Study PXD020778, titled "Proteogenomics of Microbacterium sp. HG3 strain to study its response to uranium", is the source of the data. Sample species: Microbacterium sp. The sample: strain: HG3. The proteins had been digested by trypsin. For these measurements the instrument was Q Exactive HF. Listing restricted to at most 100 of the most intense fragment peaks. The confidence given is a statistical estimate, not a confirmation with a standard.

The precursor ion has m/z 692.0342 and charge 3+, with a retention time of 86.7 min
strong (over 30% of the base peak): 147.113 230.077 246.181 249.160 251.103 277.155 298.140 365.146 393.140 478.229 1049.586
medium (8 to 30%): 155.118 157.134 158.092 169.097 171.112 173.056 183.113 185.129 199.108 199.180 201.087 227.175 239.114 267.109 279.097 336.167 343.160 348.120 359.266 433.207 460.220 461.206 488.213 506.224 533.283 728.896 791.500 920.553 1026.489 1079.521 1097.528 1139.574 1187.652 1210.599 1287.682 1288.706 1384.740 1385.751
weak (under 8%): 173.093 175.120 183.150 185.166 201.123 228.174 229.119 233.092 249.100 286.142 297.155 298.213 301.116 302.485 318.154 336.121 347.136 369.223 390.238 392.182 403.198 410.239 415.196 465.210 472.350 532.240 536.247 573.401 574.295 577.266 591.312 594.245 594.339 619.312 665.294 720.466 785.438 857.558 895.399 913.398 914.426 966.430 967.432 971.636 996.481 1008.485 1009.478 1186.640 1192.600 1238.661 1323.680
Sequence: GGDYLLAPTHEEAFTLLVK, probability 0.99
Modifications: none | Formula: C96H148N22O29 | Calculated monoisotopic mass: 2073.0783 Da | Bond coverage: 16 of 18 | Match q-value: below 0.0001 | Observed mass: 2073.081 Da
Fragment matches: 147.113 [y1]; 230.077 [b3]; 246.181 [y2]; 298.213 [int LLA]; 318.154 [int PTH-H2O]; 336.121 [int GDY]; 336.167 [int PTH]; 359.266 [y3]; 365.146 [a4]; 390.238 [int YLL]; 392.182 [int DYL]; 393.140 [b4]; 465.210 [int PTHE]; 472.350 [y4]; 478.229 [a5]; 488.213 [b5-H2O]; 506.224 [b5]; 573.401 [y5]; 591.312 [a6]; 619.312 [b6]; 665.294 [int PTHEEA]; 720.466 [y6]; 791.500 [y7]; 920.553 [y8]; 1049.586 [y9]; 1186.640 [y10]; 1287.682 [y11]; 1384.740 [y12]; 1385.751 [y12 M+1]